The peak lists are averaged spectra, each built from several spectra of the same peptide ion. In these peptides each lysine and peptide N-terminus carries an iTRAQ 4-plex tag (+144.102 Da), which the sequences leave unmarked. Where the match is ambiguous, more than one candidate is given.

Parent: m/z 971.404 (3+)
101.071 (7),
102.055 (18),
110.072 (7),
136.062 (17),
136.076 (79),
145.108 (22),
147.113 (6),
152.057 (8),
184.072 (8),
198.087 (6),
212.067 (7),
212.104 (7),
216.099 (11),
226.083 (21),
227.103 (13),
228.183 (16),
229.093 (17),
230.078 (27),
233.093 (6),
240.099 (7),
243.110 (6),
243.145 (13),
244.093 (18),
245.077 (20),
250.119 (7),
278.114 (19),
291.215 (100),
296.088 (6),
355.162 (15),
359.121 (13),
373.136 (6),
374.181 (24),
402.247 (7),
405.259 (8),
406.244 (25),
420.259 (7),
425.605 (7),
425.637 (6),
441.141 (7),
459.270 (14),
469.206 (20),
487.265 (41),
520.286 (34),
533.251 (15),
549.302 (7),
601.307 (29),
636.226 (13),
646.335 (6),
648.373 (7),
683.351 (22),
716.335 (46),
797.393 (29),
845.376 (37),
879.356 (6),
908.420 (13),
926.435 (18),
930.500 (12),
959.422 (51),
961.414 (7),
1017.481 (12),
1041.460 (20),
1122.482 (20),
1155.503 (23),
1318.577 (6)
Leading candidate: DNINDENYNDENYNDENYNDK
Est. probability: 99%
Molecular formula: C114[13C]6H170N32[15N]2O51; Share of listed intensity explained: 71%
Fragment annotation:
* 102.055 = E immonium
* 136.076 = Y immonium
* 145.108 = intact tag
* 216.099 = internal EN-CO
* 226.083 = internal EN-H2O
* 230.078 = internal ND
* 244.093 = internal EN
* 245.077 = internal DE
* 250.119 = internal NY-CO
* 278.114 = internal NY
* 291.215 = y1+
* 359.121 = internal NDE
* 374.181 = b2+
* 406.244 = y2+
* 459.270 = a3+
* 487.265 = b3+
* 520.286 = y3+
* 601.307 = b4+
* 683.351 = y4+
* 716.335 = b5+
* 797.393 = y5+
* 845.376 = b6+
* 908.420 = y6-H2O+
* 926.435 = y6+
* 959.422 = b7+
* 1041.460 = y7+
* 1122.482 = b8+
* 1155.503 = y8+
* 1318.577 = y9+

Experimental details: The biological material was derived from Plasmodium falciparum. Fragmented by HCD.